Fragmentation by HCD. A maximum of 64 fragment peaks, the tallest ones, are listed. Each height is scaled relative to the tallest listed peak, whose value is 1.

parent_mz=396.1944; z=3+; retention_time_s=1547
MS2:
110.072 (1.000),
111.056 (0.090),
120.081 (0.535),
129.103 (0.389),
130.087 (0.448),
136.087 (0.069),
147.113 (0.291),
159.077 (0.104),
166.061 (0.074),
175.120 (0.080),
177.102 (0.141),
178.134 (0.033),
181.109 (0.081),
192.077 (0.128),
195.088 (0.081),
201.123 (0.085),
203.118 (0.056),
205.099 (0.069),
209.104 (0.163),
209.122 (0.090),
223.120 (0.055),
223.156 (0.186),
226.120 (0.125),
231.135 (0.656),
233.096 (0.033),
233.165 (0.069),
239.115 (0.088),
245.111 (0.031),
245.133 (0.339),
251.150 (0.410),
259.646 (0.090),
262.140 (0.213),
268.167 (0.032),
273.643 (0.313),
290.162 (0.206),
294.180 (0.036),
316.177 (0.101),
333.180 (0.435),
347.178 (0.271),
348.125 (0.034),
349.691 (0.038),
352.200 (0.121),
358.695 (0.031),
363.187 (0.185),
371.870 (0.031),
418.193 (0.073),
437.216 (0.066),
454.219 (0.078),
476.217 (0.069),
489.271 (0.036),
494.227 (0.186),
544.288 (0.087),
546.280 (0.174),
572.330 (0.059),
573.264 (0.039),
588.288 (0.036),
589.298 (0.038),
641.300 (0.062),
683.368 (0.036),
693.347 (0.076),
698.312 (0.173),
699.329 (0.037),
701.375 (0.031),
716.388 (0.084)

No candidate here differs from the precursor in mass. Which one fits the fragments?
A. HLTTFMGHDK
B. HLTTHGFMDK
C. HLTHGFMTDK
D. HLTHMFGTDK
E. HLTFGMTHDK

Answer: C (HLTHGFMTDK). A count of matched b and y ions gives 5 for A, 5 for B, 14 for C, 8 for D and 5 for E.

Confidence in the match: 0.99
Ions assigned: 147.113: y1; 262.140: y2; 363.187: y3; 494.227: y4; 641.300: y5; 698.312: y6; 418.193: y7²⁺; 251.150: b2; 352.200: b3; 245.133: b4²⁺; 546.280: b5; 273.643: b5²⁺; 693.347: b6; 347.178: b6²⁺; 129.103: y1-H2O; 130.087: y1-NH3; 245.111: y2-NH3; 476.217: y4-H2O; 454.219: b8-H2O²⁺; 223.156: a2; 177.102: internal GF-CO; 195.088: internal HG; 205.099: internal GF; 233.096: internal MT; 239.115: internal TH; 348.125: internal MTD; 110.072: immonium H; 120.081: immonium F